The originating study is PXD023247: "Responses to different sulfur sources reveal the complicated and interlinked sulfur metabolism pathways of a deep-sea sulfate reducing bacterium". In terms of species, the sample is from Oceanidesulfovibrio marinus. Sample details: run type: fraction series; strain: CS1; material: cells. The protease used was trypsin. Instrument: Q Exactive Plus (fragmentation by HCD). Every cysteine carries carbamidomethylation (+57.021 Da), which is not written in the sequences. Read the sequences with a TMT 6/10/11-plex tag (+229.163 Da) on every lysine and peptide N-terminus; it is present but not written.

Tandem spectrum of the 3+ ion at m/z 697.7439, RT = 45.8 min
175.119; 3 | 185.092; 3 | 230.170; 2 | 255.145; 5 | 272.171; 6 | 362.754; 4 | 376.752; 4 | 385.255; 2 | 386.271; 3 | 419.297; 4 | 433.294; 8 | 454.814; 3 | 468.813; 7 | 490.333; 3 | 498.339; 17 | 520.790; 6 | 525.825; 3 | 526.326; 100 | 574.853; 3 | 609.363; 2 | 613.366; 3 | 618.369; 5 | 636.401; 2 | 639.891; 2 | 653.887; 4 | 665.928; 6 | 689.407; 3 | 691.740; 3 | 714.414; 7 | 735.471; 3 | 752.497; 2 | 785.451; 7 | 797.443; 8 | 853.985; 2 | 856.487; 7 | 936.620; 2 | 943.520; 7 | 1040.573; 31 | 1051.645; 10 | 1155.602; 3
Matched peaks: y1 at 175.119, PS internal at 185.092, whole tag at 230.170, y2-NH3 at 255.145, y2 at 272.171, b5^2 at 376.752, y3 at 385.255, b1 at 386.271, b6^2 at 433.294, b7^2 at 468.813, y4 at 498.339, y10^2 at 520.790, b8^2 at 526.326, b9^2 at 574.853, b10-H2O^2 at 609.363, y5 at 613.366, b10^2 at 618.369, b4-NH3 at 636.401, b11^2 at 653.887, b12^2 at 689.407, precursor-H2O^3 at 691.740, y6 at 714.414, b5-NH3 at 735.471, b5 at 752.497, y7 at 785.451, b14^2 at 797.443, b15^2 at 853.985, y8 at 856.487, b7 at 936.620, y9 at 943.520, y10 at 1040.573, b8 at 1051.645, y11 at 1155.602
Top hit: RPGLVLADPSAATDLLPR - 99%
Modifications: only the fixed ones
Calculated monoisotopic mass: 2090.2051 Da
Error: +2.3 ppm
Share of listed intensity explained: 92%
Cleavages seen: 14 of 17
Order taken from the database: P2-V5